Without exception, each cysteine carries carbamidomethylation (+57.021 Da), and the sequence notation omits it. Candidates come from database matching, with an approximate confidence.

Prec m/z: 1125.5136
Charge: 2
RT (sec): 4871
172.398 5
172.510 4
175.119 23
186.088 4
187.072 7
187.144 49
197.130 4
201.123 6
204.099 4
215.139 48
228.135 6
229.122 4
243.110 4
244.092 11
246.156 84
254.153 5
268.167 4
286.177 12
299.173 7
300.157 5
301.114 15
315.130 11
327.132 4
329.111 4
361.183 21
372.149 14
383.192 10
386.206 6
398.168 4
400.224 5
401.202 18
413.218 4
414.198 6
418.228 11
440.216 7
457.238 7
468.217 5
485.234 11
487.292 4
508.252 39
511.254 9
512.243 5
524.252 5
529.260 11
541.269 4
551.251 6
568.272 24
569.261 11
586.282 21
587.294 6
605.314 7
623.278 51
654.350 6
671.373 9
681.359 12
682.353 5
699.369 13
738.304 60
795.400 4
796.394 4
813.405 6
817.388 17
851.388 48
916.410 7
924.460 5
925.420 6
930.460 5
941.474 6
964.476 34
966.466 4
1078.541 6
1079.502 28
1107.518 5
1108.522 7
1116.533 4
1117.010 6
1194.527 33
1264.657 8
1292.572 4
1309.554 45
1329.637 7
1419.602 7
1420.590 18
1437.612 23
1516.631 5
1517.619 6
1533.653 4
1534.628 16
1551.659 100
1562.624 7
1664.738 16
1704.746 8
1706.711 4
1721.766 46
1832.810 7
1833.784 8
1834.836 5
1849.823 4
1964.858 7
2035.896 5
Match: TLADQGINQDDDLLDDFDAR
P(correct): 0.99
Also possible: none
Modified residues: none; Explained intensity: 82%; Bond coverage: 18 of 19; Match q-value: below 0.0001; Protein: Uncharacterized protein (Esi_0019_0152, D8LHB2); Residues: 524-543; Organism: Ectocarpus siliculosus; Precursor neutral mass: 2249.013 Da
Labelled peaks: 175.119 -> y1 | 186.088 -> int QG | 187.072 -> int AD | 187.144 -> a2 | 197.130 -> b2-18 | 215.139 -> b2 | 228.135 -> int IN | 243.110 -> int NQ | 244.092 -> int DQ | 246.156 -> y2 | 268.167 -> b3-18 | 286.177 -> b3 | 299.173 -> int QGI | 300.157 -> int LAD | 301.114 -> int DQG | 315.130 -> int ADQ | 361.183 -> y3 | 372.149 -> int ADQG | 383.192 -> b4-18 | 401.202 -> b4 | 414.198 -> int DQGI | 508.252 -> y4 | 511.254 -> b5-18 | 529.260 -> b5 | 568.272 -> b6-18 | 569.261 -> b6-17 | 586.282 -> b6 | 623.278 -> y5 | 671.373 -> a7 | 681.359 -> b7-18 | 699.369 -> b7 | 738.304 -> y6 | 795.400 -> b8-18 | 796.394 -> b8-17 | 813.405 -> b8 | 851.388 -> y7 | 916.410 -> y16-18^2+ | 925.420 -> y16^2+ | 941.474 -> b9 | 964.476 -> y8 | 1079.502 -> y9 | 1117.010 -> p-17^2+ | 1194.527 -> y10 | 1309.554 -> y11 | 1419.602 -> y12-18 | 1420.590 -> y12-17 | 1437.612 -> y12 | 1533.653 -> y13-18 | 1534.628 -> y13-17 | 1551.659 -> y13 | 1664.738 -> y14 | 1704.746 -> y15-17 | 1721.766 -> y15 | 1832.810 -> y16-17 | 1849.823 -> y16 | 1964.858 -> y17 | 2035.896 -> y18

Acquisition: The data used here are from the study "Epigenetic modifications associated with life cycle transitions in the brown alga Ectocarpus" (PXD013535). The sample originates from Ectocarpus siliculosus. The sample: strain: Ec32; material: histones from isolated nuclei; extract: acid-extracted histones, SDS-PAGE gel band, protease digest. Cleavage enzyme: trypsin. Run on Q Exactive HF-X, fragmented with HCD.